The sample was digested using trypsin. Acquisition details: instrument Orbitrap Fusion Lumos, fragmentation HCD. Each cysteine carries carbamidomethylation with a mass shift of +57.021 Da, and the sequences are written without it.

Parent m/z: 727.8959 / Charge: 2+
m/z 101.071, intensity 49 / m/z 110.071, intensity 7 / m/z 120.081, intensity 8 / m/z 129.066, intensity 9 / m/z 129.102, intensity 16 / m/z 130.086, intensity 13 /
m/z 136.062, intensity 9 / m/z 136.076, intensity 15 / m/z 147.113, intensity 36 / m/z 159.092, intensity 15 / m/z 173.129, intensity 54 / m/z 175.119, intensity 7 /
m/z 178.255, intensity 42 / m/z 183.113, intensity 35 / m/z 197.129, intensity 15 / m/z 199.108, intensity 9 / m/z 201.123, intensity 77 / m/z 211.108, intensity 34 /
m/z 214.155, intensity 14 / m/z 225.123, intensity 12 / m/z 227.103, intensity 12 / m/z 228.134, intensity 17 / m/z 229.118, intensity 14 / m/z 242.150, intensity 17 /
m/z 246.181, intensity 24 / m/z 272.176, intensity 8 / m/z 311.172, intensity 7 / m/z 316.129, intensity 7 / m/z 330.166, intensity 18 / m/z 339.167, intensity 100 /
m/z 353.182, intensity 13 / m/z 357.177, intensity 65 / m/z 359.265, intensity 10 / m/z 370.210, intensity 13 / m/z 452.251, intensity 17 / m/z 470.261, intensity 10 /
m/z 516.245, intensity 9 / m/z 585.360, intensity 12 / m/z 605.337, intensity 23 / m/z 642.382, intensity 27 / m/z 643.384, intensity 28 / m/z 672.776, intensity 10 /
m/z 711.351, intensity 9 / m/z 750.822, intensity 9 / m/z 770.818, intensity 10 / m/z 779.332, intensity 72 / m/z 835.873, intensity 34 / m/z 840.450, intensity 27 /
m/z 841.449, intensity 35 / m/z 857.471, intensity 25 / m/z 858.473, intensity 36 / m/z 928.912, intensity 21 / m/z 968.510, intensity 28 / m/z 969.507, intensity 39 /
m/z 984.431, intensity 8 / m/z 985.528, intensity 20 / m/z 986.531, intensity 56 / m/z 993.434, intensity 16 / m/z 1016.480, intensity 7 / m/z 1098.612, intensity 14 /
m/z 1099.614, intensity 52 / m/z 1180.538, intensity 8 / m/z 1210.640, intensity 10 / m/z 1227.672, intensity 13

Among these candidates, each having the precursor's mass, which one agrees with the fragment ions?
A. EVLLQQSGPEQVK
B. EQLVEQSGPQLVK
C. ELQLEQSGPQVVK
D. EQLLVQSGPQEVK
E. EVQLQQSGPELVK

Choice E (EVQLQQSGPELVK).

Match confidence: confident, 99%
Fragment annotation: 101.071 imm Q, 129.102 y1-H2O, 130.086 y1-NH3, 147.113 y1, 201.123 a2, 211.108 b2-H2O, 229.118 b2, 246.181 y2, 339.167 b3-H2O, 357.177 b3, 359.265 y3, 370.210 int QLQ, 452.251 b4-H2O, 470.261 b4, 585.360 y5, 642.382 y6, 840.450 y8-NH3, 857.471 y8, 968.510 y9-NH3, 985.528 y9, 1098.612 y10